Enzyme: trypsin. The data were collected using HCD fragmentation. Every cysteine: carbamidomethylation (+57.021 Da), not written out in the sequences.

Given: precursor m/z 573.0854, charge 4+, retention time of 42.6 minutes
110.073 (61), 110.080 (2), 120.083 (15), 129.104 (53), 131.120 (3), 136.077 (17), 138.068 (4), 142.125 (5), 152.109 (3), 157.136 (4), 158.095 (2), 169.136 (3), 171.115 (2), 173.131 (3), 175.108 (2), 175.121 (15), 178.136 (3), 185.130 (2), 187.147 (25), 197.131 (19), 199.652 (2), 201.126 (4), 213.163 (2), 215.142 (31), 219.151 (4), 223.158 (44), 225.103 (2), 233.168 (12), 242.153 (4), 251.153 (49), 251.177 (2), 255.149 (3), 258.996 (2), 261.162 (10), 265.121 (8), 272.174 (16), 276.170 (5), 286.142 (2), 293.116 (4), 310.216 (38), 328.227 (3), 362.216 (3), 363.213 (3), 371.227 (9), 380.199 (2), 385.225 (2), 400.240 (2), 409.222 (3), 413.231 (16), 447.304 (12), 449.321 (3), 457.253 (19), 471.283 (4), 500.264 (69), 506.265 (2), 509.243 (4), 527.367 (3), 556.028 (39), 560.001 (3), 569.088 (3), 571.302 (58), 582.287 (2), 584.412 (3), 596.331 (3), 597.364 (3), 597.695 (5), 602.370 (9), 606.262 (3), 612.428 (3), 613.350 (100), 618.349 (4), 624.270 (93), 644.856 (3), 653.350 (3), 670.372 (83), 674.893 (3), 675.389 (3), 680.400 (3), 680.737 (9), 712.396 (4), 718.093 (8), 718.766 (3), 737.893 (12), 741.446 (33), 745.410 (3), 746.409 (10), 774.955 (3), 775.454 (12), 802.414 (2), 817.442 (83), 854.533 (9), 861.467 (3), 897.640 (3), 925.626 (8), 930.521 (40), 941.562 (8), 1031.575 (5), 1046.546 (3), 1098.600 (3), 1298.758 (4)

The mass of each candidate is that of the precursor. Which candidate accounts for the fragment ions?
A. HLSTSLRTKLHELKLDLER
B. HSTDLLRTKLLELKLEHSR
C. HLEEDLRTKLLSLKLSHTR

Answer: C

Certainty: almost certain, 99%
Interpreted peaks: 110.073 -> imm H, 158.095 -> y1-NH3, 173.131 -> internal-LS-CO, 175.121 -> y1, 201.126 -> internal-LS, 223.158 -> a2, 225.103 -> internal-SH, 251.153 -> b2, 276.170 -> y2, 371.227 -> y6^2, 380.199 -> b3, 385.225 -> internal-DLR, 413.231 -> y3, 471.283 -> y8^2, 500.264 -> y4, 509.243 -> b4, 556.028 -> y14^3, 597.364 -> b15^3, 597.695 -> b15^3 13C, 606.262 -> b5-H2O, 613.350 -> y5, 618.349 -> b10^2, 624.270 -> b5, 674.893 -> b11^2, 675.389 -> b11^2 13C, 680.400 -> y17^3, 718.093 -> y18^3, 741.446 -> y6, 774.955 -> b13^2, 854.533 -> y7, 941.562 -> y8